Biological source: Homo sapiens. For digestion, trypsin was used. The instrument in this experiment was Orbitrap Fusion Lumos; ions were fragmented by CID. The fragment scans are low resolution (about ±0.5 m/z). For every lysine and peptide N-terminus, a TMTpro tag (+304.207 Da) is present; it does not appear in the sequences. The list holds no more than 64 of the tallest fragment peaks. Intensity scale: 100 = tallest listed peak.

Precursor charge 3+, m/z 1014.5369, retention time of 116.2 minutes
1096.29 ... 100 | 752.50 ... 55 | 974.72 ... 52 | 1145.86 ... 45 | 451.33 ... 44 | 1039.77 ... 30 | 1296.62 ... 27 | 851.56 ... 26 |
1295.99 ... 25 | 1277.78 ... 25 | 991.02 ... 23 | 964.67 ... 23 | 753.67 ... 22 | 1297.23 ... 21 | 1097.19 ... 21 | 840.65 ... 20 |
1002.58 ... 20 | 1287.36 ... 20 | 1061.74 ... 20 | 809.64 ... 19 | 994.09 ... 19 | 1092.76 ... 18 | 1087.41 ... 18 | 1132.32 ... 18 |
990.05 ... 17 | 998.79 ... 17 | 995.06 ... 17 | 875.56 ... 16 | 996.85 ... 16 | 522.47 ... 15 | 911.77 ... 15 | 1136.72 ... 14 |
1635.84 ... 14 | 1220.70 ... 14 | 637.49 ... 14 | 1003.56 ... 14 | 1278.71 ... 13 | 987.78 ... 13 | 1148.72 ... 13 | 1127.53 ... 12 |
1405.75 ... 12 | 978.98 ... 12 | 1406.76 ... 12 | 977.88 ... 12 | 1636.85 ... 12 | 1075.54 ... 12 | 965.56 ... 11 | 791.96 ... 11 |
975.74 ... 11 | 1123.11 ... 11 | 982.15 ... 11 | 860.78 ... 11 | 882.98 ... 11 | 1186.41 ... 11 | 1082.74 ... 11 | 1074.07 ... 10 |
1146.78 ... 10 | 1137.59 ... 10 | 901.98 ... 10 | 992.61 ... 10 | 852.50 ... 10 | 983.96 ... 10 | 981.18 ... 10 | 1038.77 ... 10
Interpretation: LALSSVDASEQTEWQQLVDDAK - confident
PTMs: only the fixed ones
Molecular formula: C120[13C]14H215N29[15N]4O46
Intensity explained: 53%
Bonds covered: 14 of 21
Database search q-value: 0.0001
Taxon: Homo sapiens
What each peak is:
1096.29 ... 100 b17++ | 752.50 ... 55 y4 | 974.72 ... 52 ? | 1145.86 ... 45 b18++ | 451.33 ... 44 y1 | 1039.77 ... 30 b16++ | 1296.62 ... 27 ? | 851.56 ... 26 y5 |
1295.99 ... 25 ? | 1277.78 ... 25 b10 | 991.02 ... 23 y14++ | 964.67 ... 23 y6 | 753.67 ... 22 y4 iso1 | 1297.23 ... 21 ? | 1097.19 ... 21 ? | 840.65 ... 20 ? |
1002.58 ... 20 ? | 1287.36 ... 20 b21-H2O++ | 1061.74 ... 20 b8 | 809.64 ... 19 b13-H2O++ | 994.09 ... 19 ? | 1092.76 ... 18 y7 | 1087.41 ... 18 ? | 1132.32 ... 18 ? |
990.05 ... 17 ? | 998.79 ... 17 ? | 995.06 ... 17 ? | 875.56 ... 16 b6 | 996.85 ... 16 ? | 522.47 ... 15 y2 | 911.77 ... 15 b14++ | 1136.72 ... 14 b18-H2O++ |
1635.84 ... 14 b13 | 1220.70 ... 14 y8 or y19++ | 637.49 ... 14 y3 | 1003.56 ... 14 ? | 1278.71 ... 13 b10 iso1 | 987.78 ... 13 ? | 1148.72 ... 13 b9 | 1127.53 ... 12 ? |
1405.75 ... 12 b11 | 978.98 ... 12 ? | 1406.76 ... 12 ? | 977.88 ... 12 ? | 1636.85 ... 12 ? | 1075.54 ... 12 ? | 965.56 ... 11 y6 iso1 | 791.96 ... 11 ? |
975.74 ... 11 ? | 1123.11 ... 11 ? | 982.15 ... 11 ? | 860.78 ... 11 ? | 882.98 ... 11 y12++ | 1186.41 ... 11 ? | 1082.74 ... 11 ? | 1074.07 ... 10 ? |
1146.78 ... 10 ? | 1137.59 ... 10 ? | 901.98 ... 10 ? | 992.61 ... 10 ? | 852.50 ... 10 y5 iso1 | 983.96 ... 10 ? | 981.18 ... 10 ? | 1038.77 ... 10 ?